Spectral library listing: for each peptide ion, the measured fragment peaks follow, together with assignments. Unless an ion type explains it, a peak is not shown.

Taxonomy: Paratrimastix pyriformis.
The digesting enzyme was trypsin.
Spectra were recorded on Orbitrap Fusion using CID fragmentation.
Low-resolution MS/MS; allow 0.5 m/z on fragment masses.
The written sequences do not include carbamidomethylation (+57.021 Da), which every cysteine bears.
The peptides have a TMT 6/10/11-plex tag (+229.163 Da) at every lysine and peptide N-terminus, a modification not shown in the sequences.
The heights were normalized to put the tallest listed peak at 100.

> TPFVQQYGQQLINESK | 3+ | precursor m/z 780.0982
331.2 4 b1
376.3 15 y1
463.3 24 y2
464.3 5 y2 iso1
592.4 10 y3
656.4 7 b4-H2O
674.3 5 b4
703.8 15 b10++
706.5 32 y4
707.4 10 y4 iso1
760.7 100 b11++
768.8 28 y11++
816.8 16 b12++
819.4 14 y5
820.4 5 y5 iso1
930.7 8 b6
932.5 6 y6
938.9 44 b14++
1093.5 6 b7
1094.7 5 b7 iso1
Confidence in the match: 99%